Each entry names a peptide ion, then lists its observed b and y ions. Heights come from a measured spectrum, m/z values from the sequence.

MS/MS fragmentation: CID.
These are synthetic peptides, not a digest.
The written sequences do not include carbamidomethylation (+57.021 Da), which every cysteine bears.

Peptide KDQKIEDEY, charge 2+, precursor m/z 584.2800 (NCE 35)
182.081=30.6 (y1)
244.129=23.5 (b2)
250.645=4.7 (b4(2+))
307.187=1.2 (b5(2+))
311.124=9.4 (y2)
372.188=17.7 (b3)
398.690=7.1 (y6(2+))
426.151=16.5 (y3)
429.222=20.0 (b7(2+))
462.719=9.4 (y7(2+))
493.743=100.0 (b8(2+))
500.283=32.9 (b4)
520.233=10.6 (y8(2+))
555.193=22.4 (y4)
613.367=36.5 (b5)
668.277=14.1 (y5)
742.409=48.2 (b6)
796.372=15.3 (y6)
857.436=65.9 (b7)
924.431=44.7 (y7)
986.479=40.0 (b8)
1039.458=67.0 (y8)

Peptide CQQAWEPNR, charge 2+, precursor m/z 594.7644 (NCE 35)
289.162=30.8 (y2)
386.215=100.0 (y3)
417.155=20.5 (b3)
488.192=33.3 (b4)
514.749=2.6 (y8(2+))
515.257=82.0 (y4)
674.271=35.9 (b5)
701.337=64.1 (y5)
772.374=46.1 (y6)
803.314=46.1 (b6)
900.432=51.3 (y7)
1014.410=5.1 (b8)

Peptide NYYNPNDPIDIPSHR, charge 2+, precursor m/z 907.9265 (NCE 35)
278.114=2.0 (b2)
399.210=3.0 (y3)
419.233=1.0 (y7(2+))
441.177=20.0 (b3)
467.759=2.0 (y8(2+))
496.263=68.0 (y4)
555.220=15.0 (b4)
582.294=17.0 (y10(2+))
609.347=54.0 (y5)
630.820=12.0 (y11(2+))
652.273=13.0 (b5)
687.842=11.0 (y12(2+))
724.374=16.0 (y6)
766.315=11.0 (b6)
769.373=27.0 (y13(2+))
820.871=8.0 (b14(2+))
837.458=9.0 (y7)
850.905=13.0 (y14(2+))
881.342=42.0 (b7)
934.510=100.0 (y8)
1049.537=9.0 (y9)
1091.479=7.0 (b9)
1163.580=4.0 (y10)
1206.506=17.0 (b10)
1260.633=66.0 (y11)
1319.590=29.0 (b11)
1374.676=20.0 (y12)
1416.643=2.0 (b12)
1537.739=2.0 (y13)
1640.734=3.0 (b14)

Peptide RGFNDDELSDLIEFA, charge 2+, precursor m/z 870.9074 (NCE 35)
366.166=7.0 (y3)
479.250=3.0 (y4)
575.244=7.0 (b10(2+))
590.268=2.0 (b5)
592.334=2.0 (y5)
631.786=22.0 (b11(2+))
688.328=35.0 (b12(2+))
705.295=6.0 (b6)
707.361=2.0 (y6)
752.849=100.0 (b13(2+))
794.393=4.0 (y7)
826.384=95.0 (b14(2+))
834.338=6.0 (b7)
907.477=1.0 (y8)
947.422=14.0 (b8)
1034.454=6.0 (b9)
1149.481=12.0 (b10)
1262.565=25.0 (b11)
1375.649=45.0 (b12)
1504.691=20.0 (b13)

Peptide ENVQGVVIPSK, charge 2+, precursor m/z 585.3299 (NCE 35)
234.145=4.0 (y2)
244.093=5.0 (b2)
331.198=100.0 (y3)
343.161=4.0 (b3)
414.253=2.0 (y8(2+))
444.282=41.0 (y4)
463.787=3.0 (y9(2+))
471.220=4.0 (b4)
528.241=1.0 (b5)
543.350=36.0 (y5)
627.310=5.0 (b6)
642.419=6.0 (y6)
699.440=37.0 (y7)
726.378=10.0 (b7)
827.499=17.0 (y8)
839.462=32.0 (b8)
926.567=7.0 (y9)

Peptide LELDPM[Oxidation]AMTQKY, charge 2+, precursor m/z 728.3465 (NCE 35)
243.134=30.0 (b2)
310.176=13.0 (y2)
356.218=7.0 (b3)
438.235=5.0 (y3)
471.245=41.0 (b4)
493.228=37.0 (y8(2+))
539.282=30.0 (y4)
550.741=2.0 (y9(2+))
607.283=30.0 (y10(2+))
637.810=15.0 (b11(2+))
670.323=12.0 (y5)
671.805=5.0 (y11(2+))
715.333=12.0 (b6)
741.360=10.0 (y6)
786.370=11.0 (b7)
888.395=3.0 (y7)
917.411=31.0 (b8)
985.448=100.0 (y8)
1018.458=7.0 (b9)
1100.475=31.0 (y9)
1146.517=22.0 (b10)
1213.559=30.0 (y10)
1342.602=1.0 (y11)

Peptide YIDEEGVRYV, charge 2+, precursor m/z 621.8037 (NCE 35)
277.155=27.0 (b2)
281.150=21.0 (y2)
392.182=14.0 (b3)
437.251=61.0 (y3)
481.733=18.0 (b8(2+))
483.730=2.0 (y8(2+))
521.224=13.0 (b4)
536.319=10.0 (y4)
540.272=2.0 (y9(2+))
563.264=39.0 (b9(2+))
593.341=51.0 (y5)
650.267=16.0 (b5)
707.288=4.0 (b6)
722.383=26.0 (y6)
806.357=25.0 (b7)
851.426=14.0 (y7)
962.458=44.0 (b8)
966.453=100.0 (y8)
1079.537=2.0 (y9)
1125.521=5.0 (b9)

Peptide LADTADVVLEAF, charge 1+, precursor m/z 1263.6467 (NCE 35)
587.267=2.0 (b6)
686.336=11.0 (b7)
785.404=29.0 (b8)
898.488=22.0 (b9)
964.499=1.0 (y9)
1027.531=62.0 (b10)
1098.568=100.0 (b11)

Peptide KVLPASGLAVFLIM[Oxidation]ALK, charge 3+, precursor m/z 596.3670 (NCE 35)
219.657=2.0 (b4(2+))
228.171=3.0 (b2)
239.638=2.0 (y4(2+))
255.176=3.0 (b5(2+))
260.197=7.0 (y2)
296.180=2.0 (y5(2+))
298.692=2.0 (b6(2+))
327.203=2.0 (b7(2+))
331.234=10.0 (y3)
341.255=11.0 (b3)
352.722=3.0 (y6(2+))
383.745=8.0 (b8(2+))
419.263=14.0 (b9(2+))
426.257=13.0 (y7(2+))
438.307=4.0 (b4)
468.797=19.0 (b10(2+))
475.791=12.0 (y8(2+))
478.269=17.0 (y4)
509.345=8.0 (b5)
511.309=26.0 (y9(2+))
542.332=22.0 (b11(2+))
567.851=74.0 (y10(2+))
591.353=5.0 (y5)
639.878=2.0 (y12(2+))
653.398=4.0 (b7)
655.416=10.0 (b13(2+))
675.397=2.0 (y13(2+))
704.438=15.0 (y6)
723.923=4.0 (y14(2+))
728.933=13.0 (b14(2+))
764.452=72.0 (b15(2+))
766.482=11.0 (b8)
780.465=9.0 (y15(2+))
820.994=100.0 (b16(2+))
829.999=5.0 (y16(2+))
837.519=23.0 (b9)
851.506=28.0 (y7)
936.588=7.0 (b10)
950.574=28.0 (y8)
1021.611=3.0 (y9)
1083.656=1.0 (b11)

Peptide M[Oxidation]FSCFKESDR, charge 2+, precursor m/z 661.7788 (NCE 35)
290.146=9.7 (y2)
295.111=30.6 (b2)
317.661=1.4 (y5(2+))
377.178=61.1 (y3)
382.143=12.5 (b3)
471.211=11.1 (y7(2+))
506.221=100.0 (y4)
514.727=86.1 (y8(2+))
517.210=2.8 (b8(2+))
542.174=6.9 (b4)
574.723=1.4 (b9(2+))
588.261=23.6 (y9(2+))
634.315=59.7 (y5)
689.242=12.5 (b5)
781.384=52.8 (y6)
817.337=11.1 (b6)
941.415=51.4 (y7)
946.380=27.8 (b7)
1028.447=94.4 (y8)
1033.412=6.9 (b8)
1148.439=58.3 (b9)
1175.515=6.9 (y9)

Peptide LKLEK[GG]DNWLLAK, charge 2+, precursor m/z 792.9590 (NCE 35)
242.186=11.0 (b2)
331.234=33.0 (y3)
355.270=12.0 (b3)
372.724=4.0 (y6(2+))
421.243=1.0 (b6(2+))
430.237=1.0 (y7(2+))
444.318=20.0 (y4)
478.264=2.0 (b7(2+))
484.313=18.0 (b4)
551.306=12.0 (y8(2+))
571.304=5.0 (b8(2+))
615.828=11.0 (y9(2+))
627.846=20.0 (b9(2+))
630.397=12.0 (y5)
672.370=67.0 (y10(2+))
684.388=20.0 (b10(2+))
719.906=29.0 (b11(2+))
726.451=36.0 (b5)
736.417=71.0 (y11(2+))
744.440=73.0 (y6)
841.478=51.0 (b6)
859.467=57.0 (y7)
955.521=19.0 (b7)
1101.605=64.0 (y8)
1141.600=23.0 (b8)
1230.648=54.0 (y9)
1254.684=52.0 (b9)
1343.732=100.0 (y10)
1367.768=65.0 (b10)
1438.805=37.0 (b11)

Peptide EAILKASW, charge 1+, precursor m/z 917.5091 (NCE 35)
314.171=14.0 (b3)
363.166=1.0 (y3)
427.255=21.0 (b4)
491.261=26.0 (y4)
555.350=14.0 (b5)
604.345=29.0 (y5)
626.387=100.0 (b6)
713.419=90.0 (b7)
717.429=9.0 (y6)
788.466=8.0 (y7)

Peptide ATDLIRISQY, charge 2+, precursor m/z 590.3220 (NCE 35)
173.092=2.0 (b2)
182.081=20.0 (y1)
288.119=9.0 (b3)
310.140=25.0 (y2)
390.224=2.0 (y6(2+))
392.240=4.0 (b7(2+))
397.172=16.0 (y3)
401.203=16.0 (b4)
435.756=5.0 (b8(2+))
446.766=2.0 (y7(2+))
499.785=100.0 (b9(2+))
504.280=6.0 (y8(2+))
510.256=24.0 (y4)
514.287=19.0 (b5)
554.803=7.0 (y9(2+))
666.357=29.0 (y5)
670.388=28.0 (b6)
779.441=26.0 (y6)
783.472=33.0 (b7)
870.504=40.0 (b8)
892.525=6.0 (y7)
998.563=59.0 (b9)
1007.552=11.0 (y8)